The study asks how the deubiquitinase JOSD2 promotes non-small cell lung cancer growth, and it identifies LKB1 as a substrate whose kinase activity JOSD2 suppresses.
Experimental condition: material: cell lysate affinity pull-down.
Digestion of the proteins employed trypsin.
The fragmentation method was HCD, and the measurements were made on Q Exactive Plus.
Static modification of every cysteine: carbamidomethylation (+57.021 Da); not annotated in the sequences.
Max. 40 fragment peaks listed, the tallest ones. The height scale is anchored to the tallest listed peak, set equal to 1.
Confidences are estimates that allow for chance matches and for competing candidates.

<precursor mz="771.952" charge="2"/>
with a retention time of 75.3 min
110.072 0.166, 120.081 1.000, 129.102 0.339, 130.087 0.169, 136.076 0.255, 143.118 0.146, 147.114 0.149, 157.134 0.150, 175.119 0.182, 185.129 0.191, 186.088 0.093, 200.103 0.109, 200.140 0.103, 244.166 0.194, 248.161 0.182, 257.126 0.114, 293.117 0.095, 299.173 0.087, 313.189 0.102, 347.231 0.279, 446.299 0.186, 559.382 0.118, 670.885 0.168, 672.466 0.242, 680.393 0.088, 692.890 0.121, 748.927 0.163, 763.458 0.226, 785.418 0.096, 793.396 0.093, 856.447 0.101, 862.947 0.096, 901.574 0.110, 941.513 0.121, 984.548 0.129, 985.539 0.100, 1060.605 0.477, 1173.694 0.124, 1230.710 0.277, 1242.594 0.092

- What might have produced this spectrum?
  * LAQGLCEVLLVVTK - firm

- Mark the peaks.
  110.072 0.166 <?>, 120.081 1.000 <?>, 129.102 0.339 <y1-18>, 130.087 0.169 <y1-17>, 136.076 0.255 <?>, 143.118 0.146 <?>, 147.114 0.149 <y1>, 157.134 0.150 <a2>, 175.119 0.182 <?>, 185.129 0.191 <b2>, 186.088 0.093 <?>, 200.103 0.109 <?>, 200.140 0.103 <?>, 244.166 0.194 <?>, 248.161 0.182 <y2>, 257.126 0.114 <int. AQG>, 293.117 0.095 <?>, 299.173 0.087 <int. QGL>, 313.189 0.102 <b3>, 347.231 0.279 <y3>, 446.299 0.186 <y4>, 559.382 0.118 <y5>, 670.885 0.168 <y12-18(2+)>, 672.466 0.242 <y6>, 680.393 0.088 <?>, 692.890 0.121 <?>, 748.927 0.163 <?>, 763.458 0.226 <?>, 785.418 0.096 <?>, 793.396 0.093 <?>, 856.447 0.101 <?>, 862.947 0.096 <?>, 901.574 0.110 <?>, 941.513 0.121 <?>, 984.548 0.129 <?>, 985.539 0.100 <?>, 1060.605 0.477 <y9>, 1173.694 0.124 <y10>, 1230.710 0.277 <y11>, 1242.594 0.092 <?>